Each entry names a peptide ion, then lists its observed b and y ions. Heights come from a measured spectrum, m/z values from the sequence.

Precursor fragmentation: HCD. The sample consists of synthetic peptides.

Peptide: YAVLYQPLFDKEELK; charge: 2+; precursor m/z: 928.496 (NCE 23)
```text
147.113; 3.9 = y1+
235.108; 14.8 = b2+
260.197; 15.7 = y2+
334.176; 34.3 = b3+
389.239; 3.3 = y3+
447.260; 22.0 = b4+
610.324; 18.4 = b5+
646.377; 10.7 = y5+
705.369; 15.2 = y11++
738.382; 36.0 = b6+
761.404; 6.5 = y6+
761.911; 35.2 = y12++
811.445; 25.3 = y13++
855.443; 7.1 = b14++
908.472; 3.3 = y7+
1118.609; 100.0 = y9+
1210.614; 3.9 = b10+
1246.668; 32.3 = y10+
1409.731; 25.3 = y11+
1522.815; 7.4 = y12+
1596.794; 7.2 = b13+
```

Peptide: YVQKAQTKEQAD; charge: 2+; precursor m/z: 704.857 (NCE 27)
```text
134.045; 5.3 = y1+
205.082; 10.0 = y2+
263.139; 46.9 = b2+
333.140; 26.7 = y3+
391.198; 52.0 = b3+
462.183; 8.0 = y4+
509.762; 18.0 = y9++
519.293; 13.0 = b4+
538.790; 11.6 = b9++
573.791; 83.5 = y10++
590.330; 19.9 = b5+
602.820; 67.0 = b10++
623.325; 30.7 = y11++
638.338; 100.0 = b11++
691.326; 27.9 = y6+
718.388; 23.6 = b6+
819.384; 33.8 = y7+
890.421; 74.9 = y8+
947.531; 20.9 = b8+
1018.516; 45.9 = y9+
1076.573; 18.8 = b9+
1146.575; 27.5 = y10+
```

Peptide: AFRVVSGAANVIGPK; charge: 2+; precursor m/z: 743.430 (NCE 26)
```text
147.113; 8.8 = y1+
219.113; 3.0 = b2+
244.166; 56.4 = y2+
301.187; 100.0 = y3+
375.214; 11.9 = b3+
414.271; 32.2 = y4+
457.259; 6.2 = y10++
474.282; 2.7 = b4+
487.264; 16.1 = b10++
513.340; 4.2 = y5+
536.799; 14.9 = b11++
556.327; 2.5 = y12++
573.351; 6.0 = b5+
593.341; 4.9 = b12++
627.382; 3.5 = y6+
698.420; 3.8 = y7+
788.441; 6.1 = b8+
826.478; 5.7 = y9+
859.478; 8.5 = b9+
913.510; 10.7 = y10+
973.521; 18.7 = b10+
1012.579; 7.8 = y11+
1072.590; 27.0 = b11+
1111.647; 7.8 = y12+
1185.674; 56.6 = b12+
1242.695; 36.4 = b13+
```

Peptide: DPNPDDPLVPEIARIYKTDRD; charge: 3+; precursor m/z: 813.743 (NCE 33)
```text
134.045; 1.7 = y1+
213.087; 10.8 = b2+
290.146; 9.3 = y2+
327.130; 6.6 = b3+
539.210; 1.9 = b5+
569.304; 5.6 = y9++
625.846; 2.6 = y10++
654.237; 2.0 = b6+
738.894; 34.9 = y12++
788.428; 8.7 = y13++
844.970; 5.7 = y14++
893.497; 100.0 = y15++
910.463; 1.3 = y7+
951.010; 19.8 = y16++
1008.523; 8.4 = y17++
1057.050; 38.5 = y18++
1114.071; 5.3 = y19++
```

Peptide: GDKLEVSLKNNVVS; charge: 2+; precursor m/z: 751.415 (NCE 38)
```text
106.050; 2.7 = y1+
173.056; 7.7 = b2+
205.118; 15.8 = y2+
301.151; 36.1 = b3+
414.235; 100.0 = b4+
542.803; 7.6 = b10++
543.277; 48.9 = b5+
599.825; 10.6 = b11++
642.346; 28.1 = b6+
660.367; 10.9 = y6+
729.378; 11.5 = b7+
773.452; 3.1 = y7+
842.462; 13.8 = b8+
860.484; 5.5 = y8+
959.552; 3.0 = y9+
970.557; 3.9 = b9+
1084.600; 2.9 = b10+
1088.595; 2.6 = y10+
1198.643; 5.5 = b11+
1297.711; 2.3 = b12+
```

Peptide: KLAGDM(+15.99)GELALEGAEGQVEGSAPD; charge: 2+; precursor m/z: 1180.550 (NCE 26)
```text
231.098; 100.0 = y2+
302.135; 19.1 = y3+
313.223; 4.0 = b3+
446.188; 5.0 = y5+
485.272; 4.2 = b5+
575.231; 12.3 = y6+
632.307; 3.2 = b6+
674.299; 7.2 = y7+
686.842; 3.5 = b14++
689.329; 2.6 = b7+
751.364; 5.4 = b15++
818.371; 6.2 = b8+
843.904; 20.3 = b17++
859.379; 4.2 = y9+
893.438; 17.5 = b18++
931.455; 13.8 = b9+
957.959; 10.3 = b19++
986.470; 7.8 = b20++
1002.492; 18.9 = b10+
1029.986; 8.3 = b21++
1065.505; 15.8 = b22++
1115.577; 18.2 = b11+
1244.619; 16.4 = b12+
1372.678; 6.0 = b14+
1501.720; 3.5 = b15+
```

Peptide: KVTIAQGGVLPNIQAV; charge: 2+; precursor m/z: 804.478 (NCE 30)
```text
118.086; 11.1 = y1+
189.123; 5.9 = y2+
228.171; 2.9 = b2+
317.182; 19.5 = y3+
329.218; 5.4 = b3+
427.758; 2.3 = b9++
430.266; 3.6 = y4+
442.302; 16.8 = b4+
484.300; 3.1 = b10++
513.340; 7.6 = b5+
532.827; 3.5 = b11++
544.309; 0.7 = y5+
589.848; 12.5 = b12++
641.362; 38.1 = y6+
646.390; 17.9 = b13++
698.420; 3.0 = b7+
710.420; 3.2 = b14++
745.938; 9.9 = b15++
754.446; 9.5 = y7+
755.441; 7.2 = b8+
854.509; 36.6 = b9+
910.536; 0.5 = y9+
967.594; 100.0 = b10+
1064.646; 2.1 = b11+
1178.689; 26.0 = b12+
1279.737; 1.1 = y13+
1291.773; 19.8 = b13+
1419.832; 1.4 = b14+
```

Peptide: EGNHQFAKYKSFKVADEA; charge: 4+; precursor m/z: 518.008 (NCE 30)
```text
187.071; 48.0 = b2+
219.098; 17.8 = y2+
357.154; 4.0 = b6++
390.200; 7.3 = y7++
438.173; 8.9 = b4+
456.720; 5.6 = b8++
522.600; 9.2 = b13+++
544.619; 13.3 = y14+++
555.623; 20.1 = b14+++
566.232; 15.7 = b5+
579.295; 63.6 = y10++
579.302; 63.6 = b15+++
590.305; 13.6 = y15+++
602.299; 50.9 = b10++
617.644; 100.0 = b16+++
628.320; 20.8 = y16+++
632.325; 17.9 = y6+
647.327; 41.0 = y17+++
660.659; 73.8 = b17+++
719.349; 19.4 = b12++
752.396; 9.2 = y13++
784.337; 16.3 = b7+
832.931; 12.6 = b14++
866.425; 11.2 = y8+
868.449; 33.1 = b15++
```

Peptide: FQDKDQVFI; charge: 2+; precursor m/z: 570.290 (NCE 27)
```text
132.102; 28.3 = y1+
276.134; 21.7 = b2+
279.170; 100.0 = y2+
381.674; 9.3 = b6++
431.209; 11.2 = b7++
762.342; 27.2 = b6+
861.410; 97.2 = b7+
864.446; 37.3 = y7+
1008.479; 18.2 = b8+
```

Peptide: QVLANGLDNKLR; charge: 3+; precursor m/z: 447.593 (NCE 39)
```text
175.119; 96.5 = y1+
208.653; 1.4 = y3++
228.134; 8.5 = b2+
265.674; 13.6 = y4++
288.203; 50.6 = y2+
341.218; 2.3 = b3+
379.730; 11.2 = y6++
408.240; 31.9 = y7++
412.255; 1.5 = b4+
416.298; 26.5 = y3+
465.262; 18.1 = y8++
500.780; 12.7 = y9++
530.341; 76.9 = y4+
557.322; 1.5 = y10++
583.320; 1.5 = b6+
645.368; 100.0 = y5+
758.452; 14.2 = y6+
815.473; 39.6 = y7+
929.516; 17.3 = y8+
1000.553; 10.9 = y9+
```

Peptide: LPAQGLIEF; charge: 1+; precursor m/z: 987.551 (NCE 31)
```text
211.144; 14.7 = b2+
282.181; 11.1 = b3+
295.129; 3.3 = y2+
410.240; 31.2 = b4+
467.261; 100.0 = b5+
580.345; 91.0 = b6+
693.429; 34.4 = b7+
706.377; 4.9 = y6+
822.472; 18.0 = b8+
874.467; 16.0 = y8+
```

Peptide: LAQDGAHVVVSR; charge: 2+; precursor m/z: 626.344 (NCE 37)
```text
175.119; 23.4 = y1+
185.128; 15.1 = b2+
262.151; 23.3 = y2+
313.187; 6.0 = b3+
348.711; 10.9 = y6++
361.219; 25.8 = y3+
412.741; 25.1 = y8++
428.214; 6.3 = b4+
460.288; 56.9 = y4+
470.254; 24.9 = y9++
559.356; 56.1 = y5+
569.802; 15.7 = y11++
696.415; 38.9 = y6+
767.452; 7.2 = y7+
824.474; 51.4 = y8+
939.501; 100.0 = y9+
1067.559; 19.1 = y10+
1138.596; 8.2 = y11+
```